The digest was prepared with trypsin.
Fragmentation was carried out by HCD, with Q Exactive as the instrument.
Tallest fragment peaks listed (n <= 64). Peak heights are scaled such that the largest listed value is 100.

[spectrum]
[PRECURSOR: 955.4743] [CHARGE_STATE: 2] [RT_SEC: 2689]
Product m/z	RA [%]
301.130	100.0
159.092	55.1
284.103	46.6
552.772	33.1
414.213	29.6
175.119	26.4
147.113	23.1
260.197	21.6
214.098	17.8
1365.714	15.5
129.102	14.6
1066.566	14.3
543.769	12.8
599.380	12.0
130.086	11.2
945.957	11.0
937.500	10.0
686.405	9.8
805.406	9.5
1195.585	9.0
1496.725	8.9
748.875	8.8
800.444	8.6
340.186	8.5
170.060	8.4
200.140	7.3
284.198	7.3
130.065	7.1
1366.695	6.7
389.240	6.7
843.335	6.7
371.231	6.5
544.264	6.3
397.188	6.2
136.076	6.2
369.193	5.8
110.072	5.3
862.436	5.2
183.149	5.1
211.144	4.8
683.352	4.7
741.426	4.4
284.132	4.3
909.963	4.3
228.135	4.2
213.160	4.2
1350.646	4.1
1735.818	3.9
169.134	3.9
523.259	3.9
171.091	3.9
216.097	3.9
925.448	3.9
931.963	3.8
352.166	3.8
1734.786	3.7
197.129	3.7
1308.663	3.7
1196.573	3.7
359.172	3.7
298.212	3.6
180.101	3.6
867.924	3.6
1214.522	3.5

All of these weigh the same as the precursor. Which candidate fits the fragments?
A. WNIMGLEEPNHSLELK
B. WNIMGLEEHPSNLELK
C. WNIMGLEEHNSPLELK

WNIMGLEEHNSPLELK, choice C. Totals of matched b and y ions: 15 for A, 16 for B and 18 for C.

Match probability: 99%
Annotation:
| m/z | ion |
|---|---|
| 147.113 | y(1) |
| 260.197 | y(2) |
| 389.240 | y(3) |
| 599.380 | y(5) |
| 686.405 | y(6) |
| 800.444 | y(7) |
| 937.500 | y(8) |
| 1066.566 | y(9) |
| 1195.585 | y(10) |
| 1308.663 | y(11) |
| 1365.714 | y(12) |
| 683.352 | y(12) 2+ |
| 1496.725 | y(13) |
| 748.875 | y(13) 2+ |
| 805.406 | y(14) 2+ |
| 862.436 | y(15) 2+ |
| 301.130 | b(2) |
| 414.213 | b(3) |
| 129.102 | y(1)-H2O |
| 130.086 | y(1)-NH3 |
| 371.231 | y(3)-H2O |
| 284.103 | b(2)-NH3 |
| 397.188 | b(3)-NH3 |
| 183.149 | PL-CO internal |
| 200.140 | NI-CO internal |
| 211.144 | PL internal |
| 228.135 | NI internal |
| 340.186 | PLE internal |
| 359.172 | NIM internal |
| 110.072 | Imm-H |
| 159.092 | Imm-W |